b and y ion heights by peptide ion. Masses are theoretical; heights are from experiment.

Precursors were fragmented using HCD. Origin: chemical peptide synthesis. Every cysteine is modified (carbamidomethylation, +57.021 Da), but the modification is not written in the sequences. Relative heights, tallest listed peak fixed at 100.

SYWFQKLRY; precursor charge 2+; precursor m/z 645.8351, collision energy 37
182.081	4	y1
251.103	13	b2
338.182	10	y2
427.748	5	y6^2
437.182	10	b3
451.266	15	y3
520.787	12	y7^2
579.361	26	y4
584.250	1	b4
602.319	3	y8^2
707.420	49	y5
854.488	100	y6
1040.568	63	y7

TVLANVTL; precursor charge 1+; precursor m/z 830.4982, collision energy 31
201.123	98	b2
233.150	24	y2
314.207	100	b3
332.218	5	y3
385.245	30	b4
446.261	4	y4
499.287	64	b5
598.356	70	b6
699.404	10	b7

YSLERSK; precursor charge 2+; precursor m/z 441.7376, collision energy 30
147.113	5	y1
234.145	1	y2
251.103	23	b2
316.690	12	y5^2
360.206	24	y6^2
390.246	10	y3
519.289	31	y4
632.373	73	y5
649.330	1	b5
719.405	100	y6
736.362	3	b6